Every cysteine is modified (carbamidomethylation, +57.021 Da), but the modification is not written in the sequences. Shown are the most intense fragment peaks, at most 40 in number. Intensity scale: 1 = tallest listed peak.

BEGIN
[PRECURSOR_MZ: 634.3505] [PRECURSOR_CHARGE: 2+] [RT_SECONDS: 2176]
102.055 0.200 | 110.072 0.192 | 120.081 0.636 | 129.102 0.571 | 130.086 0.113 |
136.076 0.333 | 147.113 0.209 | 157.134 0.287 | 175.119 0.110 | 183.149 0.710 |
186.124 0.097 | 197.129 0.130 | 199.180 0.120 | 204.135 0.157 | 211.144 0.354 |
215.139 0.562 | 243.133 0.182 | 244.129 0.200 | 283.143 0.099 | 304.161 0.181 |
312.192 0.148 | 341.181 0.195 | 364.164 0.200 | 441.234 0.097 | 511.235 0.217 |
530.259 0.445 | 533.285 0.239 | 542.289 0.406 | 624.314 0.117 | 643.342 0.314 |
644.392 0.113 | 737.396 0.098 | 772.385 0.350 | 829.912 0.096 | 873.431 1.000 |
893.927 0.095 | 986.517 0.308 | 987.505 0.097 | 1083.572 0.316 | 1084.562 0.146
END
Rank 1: ALPLTELPEER
ID confidence: secure
Elemental formula: C56H94N14O19 | Calculated mass: 1266.6820 Da | Intensity explained: 42% | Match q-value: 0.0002 | Observed mass: 1266.686 Da | Order not shown by the fragments: A1-L2, P8-E9
Ions assigned: immonium E 102.055, a2 157.134, y1 175.119, y2 304.161, int PLT 312.192, int PLTE 441.234, y4 530.259, y9-H2O^2 533.285, y9^2 542.289, y5 643.342, y6 772.385, y7 873.431, y8 986.517, y9 1083.572

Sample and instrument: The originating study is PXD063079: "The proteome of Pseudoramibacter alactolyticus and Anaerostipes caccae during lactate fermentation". Organisms in this study: Anaerostipes caccae and Pseudoramibacter alactolyticus. Experimental condition: material: cells; time: mid-exponential phase. Enzyme used for proteolysis: trypsin. Acquisition: HCD on Q Exactive.